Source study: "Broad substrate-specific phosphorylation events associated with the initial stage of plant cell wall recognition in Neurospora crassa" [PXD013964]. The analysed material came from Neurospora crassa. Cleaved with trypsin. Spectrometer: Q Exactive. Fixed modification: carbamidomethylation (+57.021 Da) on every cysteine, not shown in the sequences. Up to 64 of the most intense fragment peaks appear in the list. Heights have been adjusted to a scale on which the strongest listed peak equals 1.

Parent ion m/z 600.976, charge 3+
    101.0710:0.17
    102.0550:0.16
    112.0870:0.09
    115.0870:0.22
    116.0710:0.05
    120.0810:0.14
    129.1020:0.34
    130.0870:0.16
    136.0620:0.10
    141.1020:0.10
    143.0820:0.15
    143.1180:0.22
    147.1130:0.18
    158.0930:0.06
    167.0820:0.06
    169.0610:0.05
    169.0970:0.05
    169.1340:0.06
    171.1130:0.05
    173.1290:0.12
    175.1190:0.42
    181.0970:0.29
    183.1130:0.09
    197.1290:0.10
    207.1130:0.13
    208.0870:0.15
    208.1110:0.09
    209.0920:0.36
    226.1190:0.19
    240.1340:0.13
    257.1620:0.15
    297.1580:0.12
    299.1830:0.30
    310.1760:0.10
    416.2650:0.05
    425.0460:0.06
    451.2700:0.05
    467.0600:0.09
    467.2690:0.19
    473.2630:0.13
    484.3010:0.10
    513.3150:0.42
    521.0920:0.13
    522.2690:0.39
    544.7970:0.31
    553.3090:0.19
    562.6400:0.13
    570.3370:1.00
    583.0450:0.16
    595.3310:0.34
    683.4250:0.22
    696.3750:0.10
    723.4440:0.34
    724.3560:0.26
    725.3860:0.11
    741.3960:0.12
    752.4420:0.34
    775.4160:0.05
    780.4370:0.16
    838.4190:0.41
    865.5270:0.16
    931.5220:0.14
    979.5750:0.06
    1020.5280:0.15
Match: AARPAQENIS(+79.97)LGPQIR
Posterior probability: 99%
Mods: phosphorylation on S10
Matched intensity: 52%
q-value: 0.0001
Species: Neurospora crassa
Measured neutral mass: 1799.906 Da
Annotation: 101.07 is Q immonium, 102.06 is E immonium, 112.09 is R-NH3 immonium, 115.09 is a(2), 141.10 is int(PA-CO), 143.08 is b(2), 143.12 is int(LG-CO), 158.09 is y(1)-NH3, 169.10 is int(PA), 171.11 is int(LG), 175.12 is y(1), 226.12 is int(PQ), 257.16 is y(4)(2+), 297.16 is int(PAQ), 299.18 is b(3), 416.27 is y(3), 467.27 is b(5), 513.32 is y(4), 553.31 is y(5)-NH3, 570.34 is y(5), 595.33 is b(6), 683.43 is y(6), 752.44 is y(7)-H3PO4, 838.42 is b(8), 865.53 is y(8)-H3PO4, 979.58 is y(9)-H3PO4, 1020.53 is b(10)-H3PO4